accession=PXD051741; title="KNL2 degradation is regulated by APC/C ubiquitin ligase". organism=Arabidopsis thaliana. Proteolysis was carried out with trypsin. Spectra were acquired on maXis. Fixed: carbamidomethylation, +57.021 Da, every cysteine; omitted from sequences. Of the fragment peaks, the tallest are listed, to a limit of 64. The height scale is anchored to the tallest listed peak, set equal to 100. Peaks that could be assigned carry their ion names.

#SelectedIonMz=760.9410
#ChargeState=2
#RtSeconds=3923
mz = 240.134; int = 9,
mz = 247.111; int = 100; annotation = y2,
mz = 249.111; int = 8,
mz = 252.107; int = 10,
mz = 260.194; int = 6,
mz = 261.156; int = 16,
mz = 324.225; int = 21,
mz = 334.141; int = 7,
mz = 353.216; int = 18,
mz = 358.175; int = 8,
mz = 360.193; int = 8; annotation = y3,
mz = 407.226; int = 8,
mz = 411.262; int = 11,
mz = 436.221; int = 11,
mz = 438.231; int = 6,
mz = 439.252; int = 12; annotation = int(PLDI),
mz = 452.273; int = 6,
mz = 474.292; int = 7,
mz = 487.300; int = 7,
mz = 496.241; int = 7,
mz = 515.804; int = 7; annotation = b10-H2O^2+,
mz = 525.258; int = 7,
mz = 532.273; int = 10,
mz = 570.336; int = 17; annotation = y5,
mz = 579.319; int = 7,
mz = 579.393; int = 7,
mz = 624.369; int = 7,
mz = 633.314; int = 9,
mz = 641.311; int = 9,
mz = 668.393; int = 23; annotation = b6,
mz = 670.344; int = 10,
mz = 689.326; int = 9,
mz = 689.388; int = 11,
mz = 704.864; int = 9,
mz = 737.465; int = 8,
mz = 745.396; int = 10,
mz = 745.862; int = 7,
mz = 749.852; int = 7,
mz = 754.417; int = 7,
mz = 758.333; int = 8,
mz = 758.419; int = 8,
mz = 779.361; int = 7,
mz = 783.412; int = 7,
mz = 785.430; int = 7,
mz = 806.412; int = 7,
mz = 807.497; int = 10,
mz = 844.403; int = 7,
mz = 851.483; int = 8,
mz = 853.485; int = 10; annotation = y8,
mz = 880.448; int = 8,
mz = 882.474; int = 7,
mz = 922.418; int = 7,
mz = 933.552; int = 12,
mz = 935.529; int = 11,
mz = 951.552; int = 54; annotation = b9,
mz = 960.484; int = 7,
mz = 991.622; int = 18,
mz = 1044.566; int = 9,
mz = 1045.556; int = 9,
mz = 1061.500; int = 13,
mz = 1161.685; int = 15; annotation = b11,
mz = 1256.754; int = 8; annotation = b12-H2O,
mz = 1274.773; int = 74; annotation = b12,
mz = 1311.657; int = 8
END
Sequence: TKPLDIPSVPILPM [moderate, 70%] or anything else [very low, 30%]
Neutral mass: 1519.867 Da